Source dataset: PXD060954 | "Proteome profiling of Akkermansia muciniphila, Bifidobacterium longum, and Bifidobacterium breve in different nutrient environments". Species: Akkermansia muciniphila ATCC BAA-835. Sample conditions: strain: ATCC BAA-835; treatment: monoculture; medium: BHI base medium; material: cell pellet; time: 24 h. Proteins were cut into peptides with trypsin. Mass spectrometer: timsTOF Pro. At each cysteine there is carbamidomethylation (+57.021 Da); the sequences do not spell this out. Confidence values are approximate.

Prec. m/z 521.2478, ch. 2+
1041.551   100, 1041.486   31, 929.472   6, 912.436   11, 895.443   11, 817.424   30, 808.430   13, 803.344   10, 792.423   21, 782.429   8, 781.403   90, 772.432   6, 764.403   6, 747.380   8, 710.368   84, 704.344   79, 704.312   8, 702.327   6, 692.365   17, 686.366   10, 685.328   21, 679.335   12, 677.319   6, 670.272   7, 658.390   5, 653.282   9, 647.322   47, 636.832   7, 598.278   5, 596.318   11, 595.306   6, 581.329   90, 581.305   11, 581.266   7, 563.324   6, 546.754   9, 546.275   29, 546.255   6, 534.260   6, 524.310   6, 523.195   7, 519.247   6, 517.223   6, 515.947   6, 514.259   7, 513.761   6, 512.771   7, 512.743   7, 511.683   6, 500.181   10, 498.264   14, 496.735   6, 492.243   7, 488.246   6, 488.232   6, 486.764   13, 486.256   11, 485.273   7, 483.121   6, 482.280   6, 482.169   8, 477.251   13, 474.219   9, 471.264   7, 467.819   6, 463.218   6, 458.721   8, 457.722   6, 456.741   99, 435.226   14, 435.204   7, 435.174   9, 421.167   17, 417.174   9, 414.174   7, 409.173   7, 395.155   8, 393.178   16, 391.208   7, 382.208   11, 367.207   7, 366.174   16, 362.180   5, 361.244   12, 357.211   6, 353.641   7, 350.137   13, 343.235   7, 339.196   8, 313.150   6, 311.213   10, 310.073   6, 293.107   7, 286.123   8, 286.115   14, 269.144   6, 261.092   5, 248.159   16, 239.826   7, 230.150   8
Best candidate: EMAEGYITK
Conf.: confident, 99%
Could also be: none found
Molecular formula: C45H72N10O16S; Precursor mass error: -3.6 ppm; Intensity explained: 31%; Bond coverage: 7 of 8; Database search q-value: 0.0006; Source protein: NIF system FeS cluster assembly NifU N-terminal domain-containing protein (Amuc_1902, B2UNK0); Residues: 166-174; Organism: Akkermansia muciniphila; Specificity: one end was not made by the enzyme; Residues whose order the peaks leave open: T8-K9
Fragment assignments: y2-H2O 230.150 | y2 248.159 | b2 261.092 | y3-H2O 343.235 | internal-EGY 350.137 | y3 361.244 | y7-H2O^2 382.208 | y7^2 391.208 | internal-GYIT 435.226 | internal-EGYI 463.218 | b5-H2O 500.181 | precursor-NH3^2 512.743 | y4 524.310 | y5-H2O 563.324 | y5 581.329 | y6-H2O 692.365 | y6 710.368 | y7 781.403 | y8 912.436 | precursor 1041.486